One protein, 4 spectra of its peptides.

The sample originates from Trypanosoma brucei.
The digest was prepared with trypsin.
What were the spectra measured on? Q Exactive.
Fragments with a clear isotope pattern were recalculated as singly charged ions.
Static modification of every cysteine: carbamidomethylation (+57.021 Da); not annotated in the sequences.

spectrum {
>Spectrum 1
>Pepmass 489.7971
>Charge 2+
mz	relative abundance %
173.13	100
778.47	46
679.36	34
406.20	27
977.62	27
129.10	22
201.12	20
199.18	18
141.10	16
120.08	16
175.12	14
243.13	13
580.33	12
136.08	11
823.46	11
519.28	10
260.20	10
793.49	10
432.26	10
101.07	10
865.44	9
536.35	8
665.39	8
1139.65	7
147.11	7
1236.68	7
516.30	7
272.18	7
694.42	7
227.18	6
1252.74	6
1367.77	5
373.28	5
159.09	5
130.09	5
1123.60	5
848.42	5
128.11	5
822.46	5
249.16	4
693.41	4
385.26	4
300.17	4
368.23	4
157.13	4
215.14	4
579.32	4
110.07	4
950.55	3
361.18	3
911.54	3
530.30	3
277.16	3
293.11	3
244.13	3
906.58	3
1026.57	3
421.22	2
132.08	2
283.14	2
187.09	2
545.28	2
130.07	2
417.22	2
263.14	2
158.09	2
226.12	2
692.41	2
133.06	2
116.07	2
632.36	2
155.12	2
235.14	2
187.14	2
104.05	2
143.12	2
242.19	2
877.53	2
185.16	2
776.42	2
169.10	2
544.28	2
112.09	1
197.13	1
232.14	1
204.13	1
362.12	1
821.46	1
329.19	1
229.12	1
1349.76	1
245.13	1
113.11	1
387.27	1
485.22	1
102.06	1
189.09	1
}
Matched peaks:
imm. E 102.06
y1-H2O 129.10
y1-NH3 130.09
imm. Y 136.08
y1 147.11
a2 173.13
b2 201.12
y2-H2O 242.19
y2 260.20
y3 373.28
int. LEY 406.20
int. LEYI 519.28
y4 536.35
y5 665.39
y6 778.47
ID: TVLEYILK
Estimated confidence: 99%

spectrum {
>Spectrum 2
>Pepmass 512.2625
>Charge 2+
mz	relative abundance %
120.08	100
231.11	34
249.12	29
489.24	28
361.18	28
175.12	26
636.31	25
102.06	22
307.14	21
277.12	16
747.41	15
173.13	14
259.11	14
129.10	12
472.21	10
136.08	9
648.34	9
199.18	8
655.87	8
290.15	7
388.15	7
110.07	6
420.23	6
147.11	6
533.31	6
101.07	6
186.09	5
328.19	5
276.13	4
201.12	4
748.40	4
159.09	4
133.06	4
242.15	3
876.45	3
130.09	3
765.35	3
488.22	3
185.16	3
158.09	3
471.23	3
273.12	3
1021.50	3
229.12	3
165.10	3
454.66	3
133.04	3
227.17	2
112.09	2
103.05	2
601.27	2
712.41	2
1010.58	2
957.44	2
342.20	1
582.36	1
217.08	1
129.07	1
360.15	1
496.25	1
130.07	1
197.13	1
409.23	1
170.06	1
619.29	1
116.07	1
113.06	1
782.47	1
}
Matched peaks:
imm. E 102.06
imm. F 120.08
y1-H2O 129.10
y1-NH3 130.09
imm. C(cam) 133.04
y1 147.11
a2 249.12
b2-H2O 259.11
b2 277.12
y2 307.14
int. VDL 328.19
int. DLL 342.20
y3 420.23
y4 533.31
y5 648.34
y6 747.41
y7 876.45
ID: FEVDLLCK
Estimated confidence: 99%

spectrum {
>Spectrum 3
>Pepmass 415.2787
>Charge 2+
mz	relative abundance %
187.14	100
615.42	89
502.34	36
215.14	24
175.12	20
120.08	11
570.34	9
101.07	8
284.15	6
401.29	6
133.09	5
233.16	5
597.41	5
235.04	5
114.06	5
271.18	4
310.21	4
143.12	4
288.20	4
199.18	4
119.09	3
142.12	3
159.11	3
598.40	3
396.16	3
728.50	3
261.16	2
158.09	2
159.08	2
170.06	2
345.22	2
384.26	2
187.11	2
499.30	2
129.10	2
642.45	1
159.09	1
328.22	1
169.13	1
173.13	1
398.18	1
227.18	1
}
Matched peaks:
y1-NH3 158.09
y1 175.12
a2 187.14
int. LL-CO 199.18
b2 215.14
int. LL 227.18
y2-NH3 271.18
y2 288.20
b3-H2O 310.21
b3 328.22
y3-NH3 384.26
y3 401.29
y4 502.34
y5-H2O 597.41
y5-NH3 598.40
y5 615.42
y6 728.50
ID: TLLTLLR
Estimated confidence: 99%

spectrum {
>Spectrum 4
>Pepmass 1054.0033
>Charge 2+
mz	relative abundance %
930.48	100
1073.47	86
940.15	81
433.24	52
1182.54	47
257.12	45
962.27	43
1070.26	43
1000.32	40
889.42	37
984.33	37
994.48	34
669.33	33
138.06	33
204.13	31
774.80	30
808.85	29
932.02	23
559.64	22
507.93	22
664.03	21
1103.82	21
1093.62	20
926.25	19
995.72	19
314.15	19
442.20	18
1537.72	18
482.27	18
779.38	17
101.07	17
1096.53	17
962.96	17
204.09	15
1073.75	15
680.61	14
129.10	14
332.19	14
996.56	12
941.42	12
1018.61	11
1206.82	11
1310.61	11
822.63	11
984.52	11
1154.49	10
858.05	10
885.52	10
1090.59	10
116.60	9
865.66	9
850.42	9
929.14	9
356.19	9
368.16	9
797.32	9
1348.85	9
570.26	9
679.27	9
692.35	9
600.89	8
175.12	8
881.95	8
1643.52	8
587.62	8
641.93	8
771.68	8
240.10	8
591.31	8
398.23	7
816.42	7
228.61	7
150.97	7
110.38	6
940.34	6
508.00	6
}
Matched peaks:
imm. Q 101.07
y1-H2O 129.10
y2 204.13
b3 314.15
y3 332.19
int. QQV 356.19
y4 433.24
b4 442.20
b5 570.26
y6 591.31
b6 669.33
y7 692.35
y8 779.38
y9 850.42
y11 994.48
y13 1182.54
y14 1310.61
y16 1537.72
ID: NAQQQVQQSTGSASTSATQGK
Estimated confidence: 99%

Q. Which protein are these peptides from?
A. NOT1 (Tb10.70.6450, Q38C90).